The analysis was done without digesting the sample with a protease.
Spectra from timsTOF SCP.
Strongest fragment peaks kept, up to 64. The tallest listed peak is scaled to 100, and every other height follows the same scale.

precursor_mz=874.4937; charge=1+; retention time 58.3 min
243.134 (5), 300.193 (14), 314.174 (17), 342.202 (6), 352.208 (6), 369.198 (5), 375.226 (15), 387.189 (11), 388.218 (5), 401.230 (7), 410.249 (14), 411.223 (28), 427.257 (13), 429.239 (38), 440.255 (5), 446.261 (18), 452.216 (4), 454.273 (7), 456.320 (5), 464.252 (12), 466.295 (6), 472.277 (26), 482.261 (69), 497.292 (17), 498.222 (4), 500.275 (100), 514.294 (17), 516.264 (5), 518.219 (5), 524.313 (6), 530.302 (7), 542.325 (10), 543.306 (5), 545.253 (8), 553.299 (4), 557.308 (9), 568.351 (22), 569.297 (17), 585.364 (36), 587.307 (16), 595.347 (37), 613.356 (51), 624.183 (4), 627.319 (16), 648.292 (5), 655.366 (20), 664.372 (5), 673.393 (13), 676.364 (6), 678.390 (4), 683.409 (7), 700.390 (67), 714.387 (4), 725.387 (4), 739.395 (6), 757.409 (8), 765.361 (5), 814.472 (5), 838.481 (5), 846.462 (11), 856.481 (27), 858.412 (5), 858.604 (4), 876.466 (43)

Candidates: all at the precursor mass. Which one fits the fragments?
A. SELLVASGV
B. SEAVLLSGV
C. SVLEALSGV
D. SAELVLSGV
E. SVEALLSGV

Option C: SVLEALSGV.

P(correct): 0.99
Explained peaks: internal LE = 243.134, b3 = 300.193, internal LEA = 314.174, internal VLE = 342.202, y4 = 375.226, b4-H2O = 411.223, internal LEAL = 427.257, b4 = 429.239, y5 = 446.261, a5 = 472.277, b5-H2O = 482.261, b5 = 500.275, a6 = 585.364, b6-H2O = 595.347, b6 = 613.356, b7 = 700.390, b8-H2O = 739.395, b8 = 757.409, prec-H2O = 856.481